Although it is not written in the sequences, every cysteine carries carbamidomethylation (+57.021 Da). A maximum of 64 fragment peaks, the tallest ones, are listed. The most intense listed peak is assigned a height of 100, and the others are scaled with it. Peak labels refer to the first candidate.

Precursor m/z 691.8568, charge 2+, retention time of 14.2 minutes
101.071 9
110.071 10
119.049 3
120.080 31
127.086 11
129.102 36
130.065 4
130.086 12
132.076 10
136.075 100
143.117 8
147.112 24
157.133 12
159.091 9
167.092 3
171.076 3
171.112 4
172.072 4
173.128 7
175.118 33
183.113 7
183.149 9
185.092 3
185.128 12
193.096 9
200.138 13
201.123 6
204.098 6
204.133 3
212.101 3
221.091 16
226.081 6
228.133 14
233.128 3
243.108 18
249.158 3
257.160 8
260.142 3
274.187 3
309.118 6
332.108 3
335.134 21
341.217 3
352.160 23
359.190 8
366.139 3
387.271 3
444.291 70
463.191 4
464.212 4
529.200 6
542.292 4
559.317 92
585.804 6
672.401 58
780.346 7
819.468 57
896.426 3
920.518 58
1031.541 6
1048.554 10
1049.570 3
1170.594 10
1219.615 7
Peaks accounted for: y1 175.118; y2 274.187; y3 387.271; y4 444.291; y5 559.317; y6 672.401; y7 819.468; y8 920.518; b2 221.091; b3 335.134; b4 463.191; y2-NH3 257.160; y5-NH3 542.292; y9-NH3 1031.541; a2 193.096; int(GL-CO) 143.117; int(GL) 171.112; int(GN) 172.072; int(NQ) 243.108; Imm-Q 101.071; Imm-F 120.080; Imm-Y 136.075
Putative peptide: YGNQTFIDGLVR, probability 0.99
Formula: C62H95N17O19; Theoretical neutral mass: 1381.6990 Da; Bond coverage: 10 of 11; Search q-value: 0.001; Organism: Dictyostelium discoideum; Measured neutral mass: 1381.699 Da; Residues whose order the peaks leave open: Y1-G2

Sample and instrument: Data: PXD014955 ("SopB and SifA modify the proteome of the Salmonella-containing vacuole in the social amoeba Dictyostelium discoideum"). Organisms in this study: Dictyostelium discoideum and Salmonella enterica subsp. enterica serovar Typhimurium str. 14028S. Conditions of this sample: fraction: gel slice 6. Proteins were digested with trypsin. Fragmentation was carried out by HCD, with Q Exactive as the instrument.